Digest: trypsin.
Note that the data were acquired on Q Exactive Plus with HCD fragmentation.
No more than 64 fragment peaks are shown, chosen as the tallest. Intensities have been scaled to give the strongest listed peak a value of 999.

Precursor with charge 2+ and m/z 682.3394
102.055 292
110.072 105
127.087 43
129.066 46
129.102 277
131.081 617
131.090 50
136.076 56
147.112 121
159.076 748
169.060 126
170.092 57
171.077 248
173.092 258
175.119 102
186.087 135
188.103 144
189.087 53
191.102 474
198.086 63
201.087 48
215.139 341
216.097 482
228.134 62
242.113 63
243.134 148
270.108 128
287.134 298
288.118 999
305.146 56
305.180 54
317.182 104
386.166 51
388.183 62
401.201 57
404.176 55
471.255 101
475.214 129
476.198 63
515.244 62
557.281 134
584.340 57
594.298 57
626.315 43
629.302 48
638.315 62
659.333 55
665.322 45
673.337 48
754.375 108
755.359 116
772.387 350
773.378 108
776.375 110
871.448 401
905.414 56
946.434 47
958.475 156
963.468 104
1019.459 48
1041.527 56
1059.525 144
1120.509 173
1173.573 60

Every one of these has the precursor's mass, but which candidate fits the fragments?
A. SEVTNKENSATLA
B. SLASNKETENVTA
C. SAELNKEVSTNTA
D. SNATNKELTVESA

Candidate C, SAELNKEVSTNTA. b and y ions matched in the spectrum: 1 for A, 2 for B, 12 for C and 1 for D.

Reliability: 99%
Annotation: 288.118 is b3, 159.076 is b2, 131.081 is a2, 216.097 is internal-TN, 191.102 is y2, 871.448 is b8, 772.387 is b7, 215.139 is internal-EL-CO, 287.134 is y3-H2O, 102.055 is immonium E, 173.092 is y2-H2O, 171.077 is internal-ST-H2O, 958.475 is b9, 243.134 is internal-EL, 1059.525 is b10, 188.103 is internal-TN-CO, 475.214 is y5-H2O, 270.108 is b3-H2O, 755.359 is b7-NH3, 754.375 is b7-H2O, 963.468 is y9, 471.255 is internal-NKEV, 198.086 is internal-TN-H2O, 476.198 is y5-NH3, 515.244 is b5, 228.134 is internal-LN, 388.183 is y4-H2O, 1173.573 is b11, 594.298 is y11-H2O++, 401.201 is b4, 1041.527 is b10-H2O, 305.146 is y3, 404.176 is internal-STNT, 189.087 is internal-ST, 673.337 is precursor-H2O++, 629.302 is b12-NH3++, 201.087 is internal-AE, 946.434 is y9-NH3, 626.315 is b6-NH3